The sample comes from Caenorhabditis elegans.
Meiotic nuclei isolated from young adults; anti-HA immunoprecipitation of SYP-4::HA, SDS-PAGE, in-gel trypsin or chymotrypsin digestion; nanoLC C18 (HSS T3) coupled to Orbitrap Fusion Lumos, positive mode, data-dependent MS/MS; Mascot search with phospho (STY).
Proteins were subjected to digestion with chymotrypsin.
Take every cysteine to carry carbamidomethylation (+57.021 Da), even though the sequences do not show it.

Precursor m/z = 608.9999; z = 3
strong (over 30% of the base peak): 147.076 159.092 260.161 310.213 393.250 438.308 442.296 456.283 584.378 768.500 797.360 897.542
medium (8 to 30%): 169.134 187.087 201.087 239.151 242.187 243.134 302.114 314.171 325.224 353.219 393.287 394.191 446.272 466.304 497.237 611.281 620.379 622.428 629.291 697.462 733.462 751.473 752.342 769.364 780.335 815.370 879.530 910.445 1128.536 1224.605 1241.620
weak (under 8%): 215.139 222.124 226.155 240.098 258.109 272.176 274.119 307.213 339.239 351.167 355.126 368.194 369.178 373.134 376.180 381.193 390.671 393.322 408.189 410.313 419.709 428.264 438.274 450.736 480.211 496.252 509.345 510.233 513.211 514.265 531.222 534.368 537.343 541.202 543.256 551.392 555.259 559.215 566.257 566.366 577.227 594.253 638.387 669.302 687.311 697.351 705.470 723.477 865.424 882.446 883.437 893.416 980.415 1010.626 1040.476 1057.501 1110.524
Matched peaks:
y4+	456.283
y1+	147.076
b6-H2O+	797.360
imm W	159.092
y2+	260.161
y5+	584.378
int(IKPV)	438.308
y8+	897.542
y7+	768.500
int(PVI)	310.213
int(IEA)	314.171
y6+	697.462
int(KPV)	325.224
b6+	815.370
b5-H2O+	611.281
y7-NH3+	751.473
b4-NH3+	497.237
b5+	629.291
int(IK)	242.187
b2-H2O+	239.151
int(EA)	201.087
b7-H2O+	910.445
y2-NH3+	243.134
y8-H2O+	879.530
int(DW)	302.114
b9+	1128.536
b10+	1241.620
b3-NH3+	369.178
b9-H2O+	1110.524
b6++	408.189
b4+	514.265
int(EQDW)	559.215
y9+	1010.626
b8-NH3+	1040.476
int(EQD-H2O)	355.126
int(DW-CO)	274.119
y4-H2O+	438.274
int(KP)	226.155
int(EQ-H2O)	240.098
int(EQD)	373.134
int(IKP)	339.239
b8+	1057.501
int(EQ)	258.109
int(QDWI)	543.256
b3-H2O+	368.194
b4-H2O+	496.252
Best match: QKEQDWIEAIKPVIQ, secure, 99%
Elemental formula: C83H133N21O25
Theoretical neutral mass: 1823.9781 Da
Precursor error: -0.2 ppm
Matched intensity: 65%
Bond coverage: 10 of 14
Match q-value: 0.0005
Source protein: Ubiquitin carboxyl-terminal hydrolase ubh-4 (ubh-4, Q09444)
Precursor neutral mass: 1823.978 Da